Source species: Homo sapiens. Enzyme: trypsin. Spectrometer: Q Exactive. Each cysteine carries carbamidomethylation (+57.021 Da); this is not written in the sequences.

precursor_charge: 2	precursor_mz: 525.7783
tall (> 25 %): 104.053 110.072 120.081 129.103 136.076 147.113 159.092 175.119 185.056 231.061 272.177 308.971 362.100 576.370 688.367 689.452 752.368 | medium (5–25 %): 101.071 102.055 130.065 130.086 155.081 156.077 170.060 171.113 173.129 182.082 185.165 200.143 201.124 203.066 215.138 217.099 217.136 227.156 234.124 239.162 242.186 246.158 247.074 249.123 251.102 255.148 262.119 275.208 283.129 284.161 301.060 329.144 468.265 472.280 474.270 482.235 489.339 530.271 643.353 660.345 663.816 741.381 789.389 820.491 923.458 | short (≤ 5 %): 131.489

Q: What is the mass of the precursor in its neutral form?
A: Evaluating 2 × (m/z − 1.00728) gives 1049.542 Da.

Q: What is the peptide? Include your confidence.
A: DDMISTLKK
Probability: 0.99

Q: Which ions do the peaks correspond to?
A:
- immonium M, 104.053
- y1-H2O+, 129.103
- y1-NH3+, 130.086
- y1+, 147.113
- a2+, 203.066
- b2+, 231.061
- y2+, 275.208
- b3+, 362.100
- y8++, 468.265
- y4+, 489.339
- y5+, 576.370
- y6+, 689.452
- y7+, 820.491

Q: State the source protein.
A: T-complex protein 1 subunit gamma (CCT3, P49368), residues 131 to 139.

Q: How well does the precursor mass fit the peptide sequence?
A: Calculation gives m/z 525.7786, hence an error of -0.6 ppm.

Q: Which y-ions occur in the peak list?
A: y1, y2, y4, y5, y6, y7 and y8.